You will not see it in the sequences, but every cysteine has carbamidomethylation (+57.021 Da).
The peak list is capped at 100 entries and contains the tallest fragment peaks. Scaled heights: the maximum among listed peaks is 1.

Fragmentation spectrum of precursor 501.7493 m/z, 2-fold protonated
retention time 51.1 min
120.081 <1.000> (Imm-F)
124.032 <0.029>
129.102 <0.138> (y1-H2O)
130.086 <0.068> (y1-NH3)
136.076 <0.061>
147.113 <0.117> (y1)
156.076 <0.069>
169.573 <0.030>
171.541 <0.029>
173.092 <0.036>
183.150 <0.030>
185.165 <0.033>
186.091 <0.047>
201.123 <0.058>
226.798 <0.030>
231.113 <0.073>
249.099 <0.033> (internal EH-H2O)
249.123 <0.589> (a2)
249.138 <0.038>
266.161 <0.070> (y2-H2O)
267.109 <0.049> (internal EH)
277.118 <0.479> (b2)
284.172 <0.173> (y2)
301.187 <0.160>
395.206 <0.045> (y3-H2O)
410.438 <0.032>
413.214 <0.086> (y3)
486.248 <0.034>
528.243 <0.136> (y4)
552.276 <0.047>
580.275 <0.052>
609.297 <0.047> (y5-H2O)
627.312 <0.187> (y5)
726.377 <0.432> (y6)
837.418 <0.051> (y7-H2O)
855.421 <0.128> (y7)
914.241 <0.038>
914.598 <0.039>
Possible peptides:
1. FEVVDEHK: confident
Formula: C45H67N11O15
Explained intensity: 80%
Backbone bonds with an ion: 7 of 7
Protein match: 40S ribosomal protein S6 (LOC113503306, A0A7E5WJQ8)
Position in protein: 16-23
Species: Trichoplusia ni
Observed mass: 1001.484 Da
Cleavage: one end was not made by the enzyme
Residues the ladder does not order: none

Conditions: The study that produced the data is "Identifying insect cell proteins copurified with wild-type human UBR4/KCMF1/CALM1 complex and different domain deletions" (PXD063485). The sample comes from Trichoplusia ni. Sample conditions: strain: High Five cells; material: purified recombinant human UBR4/KCMF1/CALM1 complex with copurified insect proteins; extract: HisTrap affinity and size-exclusion purification. The protease here was trypsin. Measured on Orbitrap Exploris 480 (HCD).